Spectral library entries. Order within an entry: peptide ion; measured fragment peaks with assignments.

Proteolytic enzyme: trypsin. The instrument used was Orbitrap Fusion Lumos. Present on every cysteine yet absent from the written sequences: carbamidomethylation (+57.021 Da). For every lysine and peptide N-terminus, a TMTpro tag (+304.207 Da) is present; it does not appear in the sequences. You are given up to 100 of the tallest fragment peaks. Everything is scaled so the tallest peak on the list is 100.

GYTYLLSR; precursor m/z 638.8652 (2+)
1147.585 (8)
1143.579 (8)
1121.604 (43)
1119.592 (100)
1115.584 (91)
1102.574 (7)
1098.562 (15)
1097.569 (4)
1075.571 (3)
1072.561 (3)
1071.567 (3)
1047.558 (7)
1044.546 (8)
1029.535 (2)
1015.576 (6) b6
972.512 (4)
915.490 (2) y7
902.494 (23) b5
874.498 (3) a5
858.452 (1)
855.441 (1)
827.445 (1)
789.410 (31) b4
771.400 (4) b4-18
761.415 (4) a4
752.428 (4) y6
745.372 (3)
742.356 (1)
741.356 (1)
717.372 (2)
714.362 (1)
651.382 (4) y5
642.265 (1)
629.858 (7) p-18(2+)
628.274 (1)
626.347 (14) b3
623.857 (1)
616.851 (3)
608.336 (4) b3-18
525.300 (4) b2
497.213 (1)
488.318 (2) y4
471.291 (2) y4-17
451.319 (2)
410.169 (1)
395.210 (2)
386.204 (3)
378.202 (2) int(TYL)
375.234 (4) y3
362.236 (4) b1
358.208 (6) y3-17
340.196 (1)
305.214 (3) intact tag
277.154 (2)
265.118 (1)
262.151 (4) y2
245.124 (7) y2-17
233.181 (3)
230.170 (3)
226.829 (7)
226.813 (4)
201.123 (1)
175.119 (14) y1
136.076 (7) Imm-Y
Match confidence: 0.99

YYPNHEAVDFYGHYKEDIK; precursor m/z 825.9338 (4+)
2981.741 (13)
2326.806 (4)
2176.818 (4)
2166.090 (4)
2038.044 (4)
2033.051 (4)
1862.960 (5)
1751.944 (4)
1746.928 (5)
1599.853 (4)
1496.808 (12)
1494.760 (10)
1493.793 (9)
1491.221 (6)
1490.784 (11)
1489.749 (6)
1459.335 (8)
1442.813 (6)
1393.670 (6) b9
1336.688 (5)
1255.643 (6)
1242.700 (4)
1240.786 (6) y5
1230.644 (4)
1179.598 (4)
1161.619 (23) y14(2+)
1152.612 (6) y14-18(2+)
1108.575 (4)
1097.092 (31) y13(2+)
1049.862 (23)
1049.552 (23)
1047.916 (25)
1047.545 (25)
1027.927 (19)
1026.255 (26)
1012.041 (28) y11(2+)
995.505 (4)
980.509 (5)
977.497 (5)
954.527 (23) y10(2+)
946.865 (4)
935.456 (9)
913.114 (5) b17(3+)
910.488 (6)
881.000 (19) y9(2+)
842.435 (79) b4
810.227 (73)
809.977 (45)
799.463 (34) y8(2+)
790.458 (7) y4-18
776.451 (13)
770.957 (15) y7(2+)
770.876 (7) b10(2+)
745.422 (7)
702.421 (25) y6(2+)
697.337 (49) b9(2+)
679.436 (8) y3
639.824 (14) b8(2+)
631.341 (58) b2
620.894 (14) y5(2+)
603.349 (8) a2
590.290 (68) b7(2+)
589.792 (7)
581.779 (8) b7-17(2+)
564.403 (28) y2
554.772 (100) b6(2+)
546.764 (9)
546.255 (15) b6-17(2+)
540.774 (15)
490.251 (44) b5(2+)
481.739 (14) b5-17(2+)
476.253 (22)
470.828 (6)
468.279 (29) b1
467.741 (15)
451.320 (32) y1
404.286 (8)
388.289 (7)
379.465 (3)
376.285 (3)
364.701 (4)
320.134 (3)
305.213 (18) intact tag
267.109 (5) int(HE)
233.181 (11)
230.170 (17)
226.817 (47)
212.103 (4) int(PN)
110.071 (39) Imm-H
Match confidence: 0.99

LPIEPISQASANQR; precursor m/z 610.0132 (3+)
1596.476 (1)
1071.552 (15) y10
1064.613 (33)
1063.615 (10)
1062.605 (5)
1058.596 (44)
1041.577 (5)
990.567 (3)
987.560 (3)
974.500 (8) y9
967.621 (2) b6
960.532 (1)
958.593 (3)
915.524 (2)
861.416 (60) y8
845.505 (7)
844.391 (7) y8-17
843.406 (4) y8-18
831.404 (2)
820.447 (1)
802.441 (7)
774.384 (16) y7
757.477 (75) b4
757.367 (4)
756.374 (2) y7-18
745.329 (2)
732.422 (12)
729.485 (5) a4
646.326 (35) y6
632.395 (4)
628.435 (39) b3
601.365 (6)
600.439 (6) a3
575.289 (34) y5
558.264 (2) y5-17
550.388 (4)
536.279 (3) y10(2+)
527.276 (1) y10-18(2+)
515.352 (4) b2
488.319 (5)
488.256 (8) y4
451.321 (6)
418.994 (5)
418.299 (100) b1
417.296 (3)
417.220 (5) y3
415.035 (6)
400.984 (3)
390.304 (12) a1
383.167 (3)
379.745 (2)
373.080 (2)
366.714 (3)
355.069 (58)
340.187 (5) int(PIE)
305.214 (7) intact tag
303.177 (3) y2
299.061 (11)
298.176 (7) int(PIS)
285.009 (8)
280.165 (5) int(PIS-18)
258.179 (10)
239.095 (9)
226.819 (18)
221.084 (4)
216.098 (7) int(SQ)
211.144 (10) int(PI)
183.149 (25) int(PI-28)
175.119 (9) y1
Match confidence: 0.99

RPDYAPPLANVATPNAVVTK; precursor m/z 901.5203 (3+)
1670.905 (10) b13
1652.898 (4) b13-18
1642.918 (8) a13
1627.920 (3)
1626.890 (6)
1625.930 (2)
1569.868 (6) b12
1541.878 (6) a12
1498.823 (5) b11
1492.773 (2)
1470.832 (6) a11
1399.759 (9) b10
1285.719 (6) b9
1271.684 (2)
1271.209 (2)
1257.727 (3) a9
1214.680 (6) b8
1204.723 (7) y9
1186.698 (4) y9-18
1172.061 (2)
1155.872 (2)
1133.684 (10) y8
1032.634 (41) y7
1031.629 (3)
1015.613 (4) y7-17
1014.629 (2) y7-18
1004.555 (2) b6
977.028 (6) b16(2+)
968.517 (2) b16-17(2+)
946.547 (3)
942.010 (4) b15(2+) M+1
941.516 (2) b15(2+)
935.583 (5) y6
932.508 (2) b15-18(2+)
907.492 (15) b5
890.468 (6) b5-17
879.501 (4) a5
835.960 (19) b13(2+)
826.956 (12) b13-18(2+)
821.963 (4)
821.540 (10) y5
813.952 (9)
813.453 (3)
785.436 (52) b12(2+)
776.924 (7) b12-17(2+)
750.504 (19) y4
749.918 (51) b11(2+)
749.419 (4)
735.921 (14)
700.384 (100) b10(2+)
699.884 (5)
686.388 (7)
673.394 (14) b3
651.435 (50) y3
643.363 (32) b9(2+)
607.844 (18) b8(2+)
593.848 (9)
567.346 (3) y8(2+)
552.366 (50) y2
551.364 (4)
551.303 (7) b7(2+)
516.820 (5) y7(2+)
502.776 (11) b6(2+)
493.275 (5) int(PPLAN)
483.256 (3)
481.276 (5) int(PNAVV)
465.245 (2)
461.315 (2) b1
454.250 (3) b5(2+)
451.319 (21) y1
450.316 (2)
418.732 (2) b4(2+)
388.287 (3)
384.186 (3) int(ATPN)
382.207 (13) int(PNAV)
379.233 (3) int(APPL)
356.192 (1) int(ANVA)
354.213 (6)
337.200 (4) b3(2+)
320.195 (2)
308.196 (1) int(PPL)
305.214 (2) intact tag
285.155 (4) int(ANV)
283.139 (17) int(PNA)
233.179 (2)
230.169 (3)
226.832 (6)
226.817 (24)
214.118 (2) int(NV)
212.102 (8) int(PN)
209.746 (1)
Match confidence: 0.99

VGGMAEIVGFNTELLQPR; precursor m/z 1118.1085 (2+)
2081.091 (21)
2080.099 (10)
2079.070 (13)
2075.077 (50)
2074.057 (9)
1832.938 (25)
1831.935 (5) y17
1775.884 (4)
1718.901 (4)
1609.825 (4) b13
1587.856 (11) y14 M+1
1586.840 (7) y14
1516.815 (10)
1387.775 (9)
1386.767 (5) y12
1273.687 (11) y11
1174.623 (26) y10
1156.117 (4)
1110.101 (6)
1061.598 (14) b8
971.566 (4)
962.529 (16) b7
862.516 (4)
849.446 (22) b6
821.452 (4) a6
763.462 (4)
745.360 (7)
720.403 (14) b5
662.314 (5)
649.367 (11) b4
626.395 (7) y5
548.373 (10)
534.650 (4)
518.324 (9) b3
513.313 (4) y4
477.048 (4)
461.306 (8) b2
404.284 (32) b1
400.229 (4) y3
387.237 (6)
376.289 (9) a1
373.083 (4)
305.215 (10) intact tag
272.172 (10) y2
255.144 (4) y2-17
226.826 (100)
226.810 (21)
226.799 (6)
226.691 (4)
181.952 (4)
140.118 (4)
Match confidence: 0.99